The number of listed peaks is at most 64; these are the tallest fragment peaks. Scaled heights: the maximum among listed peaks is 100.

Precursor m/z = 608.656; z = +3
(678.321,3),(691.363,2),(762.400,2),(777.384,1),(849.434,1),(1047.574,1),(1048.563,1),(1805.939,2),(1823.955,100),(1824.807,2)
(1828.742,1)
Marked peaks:
ion	m/z
precursor	1823.955
b6	678.321
y6	762.400
y5	691.363
b7	777.384
y8	1047.574
Top candidate: RTFDSAVAK[+86.0368]ALEHHR (40%) or none of these (60%)
Precursor neutral mass: 1822.946 Da

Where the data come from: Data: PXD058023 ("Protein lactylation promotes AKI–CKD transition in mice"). The sample originates from Mus musculus. The sample: material: kidney. Digestion: trypsin. The peptides were measured on timsTOF Pro. The software merged each recognised isotope cluster into one peak at charge 1.